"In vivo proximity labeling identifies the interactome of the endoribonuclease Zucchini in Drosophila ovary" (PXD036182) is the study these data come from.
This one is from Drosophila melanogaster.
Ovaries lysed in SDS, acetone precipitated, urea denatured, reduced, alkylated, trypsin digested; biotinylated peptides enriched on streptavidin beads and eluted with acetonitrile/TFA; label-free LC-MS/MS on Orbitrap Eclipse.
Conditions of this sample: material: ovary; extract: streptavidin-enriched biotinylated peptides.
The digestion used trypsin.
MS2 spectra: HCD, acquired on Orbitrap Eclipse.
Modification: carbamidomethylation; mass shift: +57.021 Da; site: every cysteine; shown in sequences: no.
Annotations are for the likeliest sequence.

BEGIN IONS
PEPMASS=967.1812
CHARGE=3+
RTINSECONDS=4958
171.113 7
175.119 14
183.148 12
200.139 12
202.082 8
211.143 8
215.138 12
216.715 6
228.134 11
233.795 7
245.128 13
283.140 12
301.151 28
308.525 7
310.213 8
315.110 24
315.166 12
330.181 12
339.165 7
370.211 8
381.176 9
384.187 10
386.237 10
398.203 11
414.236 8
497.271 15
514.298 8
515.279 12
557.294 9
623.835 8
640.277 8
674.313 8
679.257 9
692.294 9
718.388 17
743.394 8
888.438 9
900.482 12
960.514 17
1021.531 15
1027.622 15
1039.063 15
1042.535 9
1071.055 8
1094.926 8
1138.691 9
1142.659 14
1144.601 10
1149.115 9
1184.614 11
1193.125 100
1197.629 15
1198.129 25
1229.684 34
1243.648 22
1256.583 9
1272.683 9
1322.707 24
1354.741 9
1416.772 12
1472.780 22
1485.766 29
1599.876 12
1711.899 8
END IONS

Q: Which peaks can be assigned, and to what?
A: 175.119 y1, 183.148 int. PI-CO, 200.139 int. NL-CO, 202.082 int. SN, 211.143 int. PI, 215.138 int. LT, 228.134 int. NL, 245.128 int. PF, 283.140 b3-H2O, 301.151 b3, 315.166 int. SNL, 386.237 a4, 414.236 b4, 497.271 b5-H2O, 514.298 y4, 515.279 b5, 674.313 int. PFVSNE, 718.388 y6, 743.394 y12++, 960.514 y8, 1021.531 y17++, 1144.601 y19++, 1184.614 b21-H2O++, 1193.125 y20++, 1243.648 y21++, 1322.707 y11, 1485.766 y12

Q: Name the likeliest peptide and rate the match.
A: VSNLTPFVSNELLYKSFEIFGPIER, probability 99%